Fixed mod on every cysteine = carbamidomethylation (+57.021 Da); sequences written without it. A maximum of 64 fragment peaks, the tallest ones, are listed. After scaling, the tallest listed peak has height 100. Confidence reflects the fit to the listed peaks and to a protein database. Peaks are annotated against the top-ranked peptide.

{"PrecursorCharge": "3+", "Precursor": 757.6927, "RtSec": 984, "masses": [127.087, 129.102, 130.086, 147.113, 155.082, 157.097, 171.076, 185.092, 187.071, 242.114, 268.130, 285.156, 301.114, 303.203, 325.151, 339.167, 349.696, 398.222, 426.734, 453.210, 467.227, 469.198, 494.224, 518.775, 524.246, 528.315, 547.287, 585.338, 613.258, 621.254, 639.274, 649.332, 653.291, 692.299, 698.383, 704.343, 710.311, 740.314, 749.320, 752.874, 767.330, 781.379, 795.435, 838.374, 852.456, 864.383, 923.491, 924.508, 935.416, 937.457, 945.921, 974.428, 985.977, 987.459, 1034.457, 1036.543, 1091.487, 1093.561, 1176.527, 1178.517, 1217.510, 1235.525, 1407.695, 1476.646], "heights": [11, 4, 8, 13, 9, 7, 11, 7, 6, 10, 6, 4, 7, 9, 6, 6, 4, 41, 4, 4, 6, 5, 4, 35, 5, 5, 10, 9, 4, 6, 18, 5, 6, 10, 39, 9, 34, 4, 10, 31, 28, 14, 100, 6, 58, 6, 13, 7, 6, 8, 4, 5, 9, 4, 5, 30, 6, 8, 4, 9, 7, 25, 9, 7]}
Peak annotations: 795.435 y_8 | 852.456 y_9 | 398.222 y_8++ | 698.383 y_7 | 518.775 y_11++ | 710.311 b_9 | 752.874 y_17++ | 1036.543 y_11 | 767.330 b_10 | 1235.525 b_16 | 639.274 b_8 | 781.379 y_18++ | 147.113 y_1 | 923.491 y_10 | 127.087 int. GP-CO | 171.076 int. P[Oxidation]G | 242.114 int. P[Oxidation]GA | 692.299 b_9-H2O | 547.287 y_12++ | 749.320 b_10-H2O | 155.082 int. GP | 1178.517 b_15 | 585.338 y_6 | 303.203 y_3 | 1407.695 y_16 | 704.343 y_16++ | 985.977 y_23++ | 1093.561 y_12 | 937.457 y_22++ | 130.086 y_1-NH3 | 301.114 b_4 | 157.097 int. GV | 1217.510 b_16-H2O | 185.092 int. P[Oxidation]A | 1476.646 b_19 | 467.227 int. PP[Oxidation]GAAG | 187.071 b_2 | 1091.487 b_14 | 621.254 b_8-H2O | 339.167 int. PP[Oxidation]GA | 268.130 int. GPP[Oxidation] | 325.151 int. GGPP[Oxidation] | 864.383 b_11 | 528.315 y_5 | 1034.457 b_13 | 349.696 y_7++ | 426.734 y_9++ | 285.156 int. QGV | 453.210 int. P[Oxidation]GPQG | 129.102 y_1-H2O
Interpretation: GEGGPP[Oxidation]GAAGPP[Oxidation]GGSGP[Oxidation]AGPP[Oxidation]GPQGVK 0.70; something unlisted 0.30
Measured neutral mass: 2270.056 Da

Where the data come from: Material from Rattus norvegicus was analysed. Recorded for this sample: material: decellularized polycaprolactone fiber reinforced biotube. enzyme=trypsin. Precursors were fragmented using HCD; instrument: Orbitrap Fusion.